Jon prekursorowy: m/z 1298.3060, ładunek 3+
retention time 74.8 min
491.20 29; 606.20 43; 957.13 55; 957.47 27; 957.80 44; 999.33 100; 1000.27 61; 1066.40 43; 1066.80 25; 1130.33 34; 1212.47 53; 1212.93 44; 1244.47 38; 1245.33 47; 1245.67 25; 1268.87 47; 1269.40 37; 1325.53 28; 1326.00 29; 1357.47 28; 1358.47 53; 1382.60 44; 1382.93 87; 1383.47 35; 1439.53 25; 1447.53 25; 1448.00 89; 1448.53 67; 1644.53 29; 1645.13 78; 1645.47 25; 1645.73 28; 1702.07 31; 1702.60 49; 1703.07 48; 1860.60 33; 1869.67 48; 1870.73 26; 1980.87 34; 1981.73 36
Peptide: [+304.2071]-ADN[+0.9840]NFNK[+304.2071]EQQNAFYEILNMPNLNEEQR (confidence 50%) / [+304.2071]-ADNNFNK[+304.2071]EQQN[+0.9840]AFYEILNMPNLNEEQR (confidence 20%) / [+304.2071]-ADNN[+0.9840]FNK[+304.2071]EQQNAFYEILNMPNLNEEQR (confidence 5%) / [+304.2071]-ADNNFN[+0.9840]K[+304.2071]EQQNAFYEILNMPNLNEEQR (confidence 5%)
The site of the modification is ambiguous.
Observed mass: 3891.896 Da
Peak labels (first sequence):
mz,ion
999.33,y8+
1130.33,y9+
1244.47,y10+
1357.47,y11+
1980.87,y16+
1644.53,y24++
1702.07,y25++
491.20,b2+
606.20,b3+
957.13,b11++
1066.40,b13++
1212.47,b15++
1268.87,b16++
1325.53,b17++
1382.60,b18++
1448.00,b19++
1000.27,y8+ iso1
1981.73,y16+ iso1

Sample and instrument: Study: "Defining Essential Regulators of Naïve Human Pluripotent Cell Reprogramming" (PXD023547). The sample was taken from Homo sapiens. Experimental condition: material: pluripotent stem cell chromatin; extract: anti-PCGF3+5 chromatin immunoprecipitation (RIME). Enzyme: trypsin. Note that the data were acquired on Orbitrap Fusion Lumos with CID fragmentation. Expect fragment mass errors of up to 0.5 m/z.